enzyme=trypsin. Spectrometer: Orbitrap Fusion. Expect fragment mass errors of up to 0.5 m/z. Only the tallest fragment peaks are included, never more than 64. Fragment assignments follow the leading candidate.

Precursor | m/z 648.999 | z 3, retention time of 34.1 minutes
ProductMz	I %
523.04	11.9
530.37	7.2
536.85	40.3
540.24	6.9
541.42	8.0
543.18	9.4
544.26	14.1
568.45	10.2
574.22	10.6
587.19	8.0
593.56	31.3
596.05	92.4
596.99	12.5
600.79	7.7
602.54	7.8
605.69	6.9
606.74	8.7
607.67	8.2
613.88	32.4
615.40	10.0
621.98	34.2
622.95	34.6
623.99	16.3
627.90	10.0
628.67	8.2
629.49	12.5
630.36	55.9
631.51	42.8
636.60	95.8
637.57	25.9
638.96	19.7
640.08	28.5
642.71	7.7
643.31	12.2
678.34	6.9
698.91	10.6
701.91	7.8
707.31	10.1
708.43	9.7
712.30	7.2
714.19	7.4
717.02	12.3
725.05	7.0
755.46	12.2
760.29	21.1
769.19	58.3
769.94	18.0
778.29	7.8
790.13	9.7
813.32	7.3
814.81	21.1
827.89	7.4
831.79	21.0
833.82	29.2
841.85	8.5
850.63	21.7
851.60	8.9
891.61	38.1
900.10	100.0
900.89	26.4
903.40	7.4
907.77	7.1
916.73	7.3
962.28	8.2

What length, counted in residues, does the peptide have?
Length: 19 residues.

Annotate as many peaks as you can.
760.29 y8, 530.37 y11^2, 596.05 y12^2, 717.02 y14^2, 755.46 b7, 536.85 b10^2, 593.56 b11^2, 707.31 b13^2, 814.81 b16^2, 850.63 b17^2, 900.10 b18^2

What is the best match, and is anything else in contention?
#1 DRLAGEIMDALNNSGAAVK, probability 0.99